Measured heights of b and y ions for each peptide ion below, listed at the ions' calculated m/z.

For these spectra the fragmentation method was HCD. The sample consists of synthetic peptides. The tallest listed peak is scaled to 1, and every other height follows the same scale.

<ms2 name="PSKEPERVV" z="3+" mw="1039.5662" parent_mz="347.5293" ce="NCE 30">
<Mz>118.086 157.097 185.092 221.618 270.145 300.179 313.187 373.256 412.717 428.748 442.230 472.264 502.298 599.351 728.394</Mz>
<RelativeIntensity>0.030 0.080 0.040 0.080 0.020 0.180 0.040 0.150 0.070 0.030 0.070 0.110 0.210 1.000 0.390</RelativeIntensity>
<annotation>"y1" "b3^2+" "b2" "b4^2+" "b5^2+" "y5^2+" "b3" "y3" "b7^2+" "y7^2+" "b4" "y8^2+" "y4" "y5" "y6"</annotation>
</ms2>

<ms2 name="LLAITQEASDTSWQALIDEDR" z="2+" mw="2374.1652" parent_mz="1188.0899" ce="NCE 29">
<Mz>175.119 227.175 290.146 298.213 411.297 419.188 512.344 534.215 640.403 647.299 760.384 769.445 831.421 840.483 932.421 959.479 1042.542 1143.589 1145.559 1230.621 1232.591 1333.638 1448.665 1535.697 1544.759 1606.734 1615.796 1735.777 1863.836 1964.883</Mz>
<RelativeIntensity>0.250 0.440 0.190 1.000 0.120 0.370 0.120 0.940 0.090 0.610 0.490 0.190 0.550 0.080 0.020 0.350 0.060 0.060 0.300 0.020 0.390 0.350 0.280 0.580 0.020 0.510 0.020 0.280 0.110 0.190</RelativeIntensity>
<annotation>"y1" "b2" "y2" "b3" "b4" "y3" "b5" "y4" "b6" "y5" "y6" "b7" "y7" "b8" "y16^2+" "y8" "b10" "b11" "y9" "b12" "y10" "y11" "y12" "y13" "b14" "y14" "b15" "y15" "y16" "y17"</annotation>
</ms2>

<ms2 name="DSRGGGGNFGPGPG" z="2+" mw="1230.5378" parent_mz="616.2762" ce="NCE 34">
<Mz>173.092 230.114 327.166 351.152 359.167 384.188 416.189 424.686 453.197 473.210 501.723 530.232 531.256 587.253 701.296 848.365 905.386 1059.460</Mz>
<RelativeIntensity>1.000 0.210 0.510 0.010 0.050 0.170 0.010 0.020 0.030 0.010 0.010 0.020 0.020 0.030 0.190 0.110 0.570 0.260</RelativeIntensity>
<annotation>"y2" "y3" "y4" "b8^2+" "b3" "y5" "b4" "b9^2+" "b10^2+" "b5" "b11^2+" "b6" "y6" "b7" "b8" "b9" "b10" "b12"</annotation>
</ms2>

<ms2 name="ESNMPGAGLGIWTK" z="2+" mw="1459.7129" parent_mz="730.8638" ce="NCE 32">
<Mz>147.113 217.082 248.160 331.125 434.240 462.165 500.285 547.324 565.805 604.345 717.429 774.451 845.488 902.509 999.562 1130.603 1244.646</Mz>
<RelativeIntensity>0.030 0.050 0.050 0.420 0.130 0.040 0.180 0.030 0.020 0.110 0.030 0.120 0.050 0.140 1.000 0.040 0.020</RelativeIntensity>
<annotation>"y1" "b2" "y2" "b3" "y3" "b4" "y10^2+" "y4" "y11^2+" "y5" "y6" "y7" "y8" "y9" "y10" "y11" "y12"</annotation>
</ms2>

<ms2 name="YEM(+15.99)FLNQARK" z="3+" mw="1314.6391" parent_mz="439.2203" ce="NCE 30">
<Mz>147.113 293.113 303.214 308.680 365.222 374.251 438.756 440.149 502.310 512.274 576.795 587.217 616.353 729.437 876.505</Mz>
<RelativeIntensity>0.110 0.260 0.110 0.090 0.160 0.320 0.460 0.350 0.420 0.410 0.320 0.120 1.000 0.450 0.360</RelativeIntensity>
<annotation>"y1" "b2" "y2" "y5^2+" "y6^2+" "y3" "y7^2+" "b3" "y4" "y8^2+" "y9^2+" "b4" "y5" "y6" "y7"</annotation>
</ms2>

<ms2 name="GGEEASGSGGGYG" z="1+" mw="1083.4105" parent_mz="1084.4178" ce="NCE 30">
<Mz>239.103 244.093 296.124 373.135 410.167 444.173 531.205 554.221 588.226 641.253 675.258 712.290 732.279 789.301 846.322</Mz>
<RelativeIntensity>0.310 0.520 0.280 0.510 0.260 0.450 0.300 0.780 0.410 1.000 0.350 0.350 0.360 0.330 0.370</RelativeIntensity>
<annotation>"y2" "b3" "y3" "b4" "y5" "b5" "b6" "y7" "b7" "y8" "b8" "y9" "b9" "b10" "b11"</annotation>
</ms2>

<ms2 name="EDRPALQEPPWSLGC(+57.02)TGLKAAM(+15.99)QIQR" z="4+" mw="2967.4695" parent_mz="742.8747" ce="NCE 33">
<Mz>175.119 285.138 303.178 341.680 401.178 405.709 416.262 470.230 481.266 518.757 544.320 566.319 567.283 569.268 616.843 644.998 660.323 677.349 682.352 691.356 696.858 725.369 762.393 781.911 810.410 824.423 825.427 833.430 918.466 939.453 961.525 966.993 1004.483 1015.519 1036.506 1131.630 1232.678 1392.709 1449.730</Mz>
<RelativeIntensity>0.170 0.030 0.050 0.040 0.140 0.070 0.020 0.100 0.040 0.030 0.060 0.040 0.030 0.150 0.060 0.090 0.040 0.490 0.370 0.050 0.020 0.260 0.160 0.120 0.370 0.020 0.340 0.230 0.160 1.000 0.130 0.250 0.020 0.210 0.060 0.060 0.040 0.020 0.040</RelativeIntensity>
<annotation>"y1" "b5^2+" "y2" "b6^2+" "b3" "b7^2+" "y3" "b8^2+" "y8^2+" "b9^2+" "y4" "y10^2+" "b10^2+" "b5" "y11^2+" "y17^3+" "b11^2+" "y18^3+" "b6" "y5" "y12^2+" "y13^2+" "y6" "y14^2+" "b7" "y22^3+" "y15^2+" "y7" "y16^2+" "b8" "y8" "y17^2+" "b18^2+" "y18^2+" "b9" "y10" "y11" "y12" "y13"</annotation>
</ms2>

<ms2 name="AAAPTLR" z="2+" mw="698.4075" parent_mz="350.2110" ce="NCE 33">
<Mz>143.081 175.119 214.119 243.655 288.203 389.251 486.303 557.341 628.378</Mz>
<RelativeIntensity>0.910 0.550 0.050 0.580 0.170 0.490 1.000 0.480 0.150</RelativeIntensity>
<annotation>"b2" "y1" "b3" "y4^2+" "y2" "y3" "y4" "y5" "y6"</annotation>
</ms2>